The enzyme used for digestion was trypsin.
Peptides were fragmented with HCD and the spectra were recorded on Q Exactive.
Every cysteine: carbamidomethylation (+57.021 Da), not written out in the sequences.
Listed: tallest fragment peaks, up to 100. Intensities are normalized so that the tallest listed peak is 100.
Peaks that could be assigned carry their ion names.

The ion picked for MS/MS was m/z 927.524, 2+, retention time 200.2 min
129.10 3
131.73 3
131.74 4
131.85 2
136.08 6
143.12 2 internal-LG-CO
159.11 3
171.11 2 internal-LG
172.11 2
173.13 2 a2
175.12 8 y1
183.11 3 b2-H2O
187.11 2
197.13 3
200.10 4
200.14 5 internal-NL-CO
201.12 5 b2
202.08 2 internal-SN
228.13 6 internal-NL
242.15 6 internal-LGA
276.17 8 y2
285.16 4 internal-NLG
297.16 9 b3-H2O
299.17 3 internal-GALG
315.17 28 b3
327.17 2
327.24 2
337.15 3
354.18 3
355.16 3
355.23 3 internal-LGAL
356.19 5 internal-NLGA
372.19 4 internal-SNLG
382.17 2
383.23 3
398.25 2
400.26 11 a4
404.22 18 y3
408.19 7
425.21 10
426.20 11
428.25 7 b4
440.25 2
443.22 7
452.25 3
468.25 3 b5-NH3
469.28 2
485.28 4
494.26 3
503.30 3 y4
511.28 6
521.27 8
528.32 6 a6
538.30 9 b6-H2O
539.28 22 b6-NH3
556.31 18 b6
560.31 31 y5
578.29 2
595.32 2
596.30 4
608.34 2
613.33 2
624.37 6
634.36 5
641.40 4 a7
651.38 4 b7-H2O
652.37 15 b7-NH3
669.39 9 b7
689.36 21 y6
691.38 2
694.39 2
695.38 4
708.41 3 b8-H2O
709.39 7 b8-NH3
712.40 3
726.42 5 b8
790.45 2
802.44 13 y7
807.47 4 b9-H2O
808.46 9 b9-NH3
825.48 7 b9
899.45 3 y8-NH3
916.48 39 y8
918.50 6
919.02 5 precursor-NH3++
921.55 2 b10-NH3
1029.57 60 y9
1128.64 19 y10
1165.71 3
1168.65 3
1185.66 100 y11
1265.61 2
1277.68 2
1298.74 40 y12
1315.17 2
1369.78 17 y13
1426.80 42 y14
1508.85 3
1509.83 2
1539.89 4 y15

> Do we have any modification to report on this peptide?
No reportable modification.

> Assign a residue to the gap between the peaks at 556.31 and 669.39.
They sit 113.08 apart, and that matches leucine or isoleucine (L/I) (residue mass 113.08).

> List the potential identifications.
LSNLGALGVLNLEGVQTR - 99%

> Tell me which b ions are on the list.
b2, b3, b4, b6, b7, b8 and b9.

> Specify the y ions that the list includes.
y1, y2, y3, y4, y5, y6, y7, y8, y9, y10, y11, y12, y13, y14 and y15.

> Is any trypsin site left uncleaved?
No, none.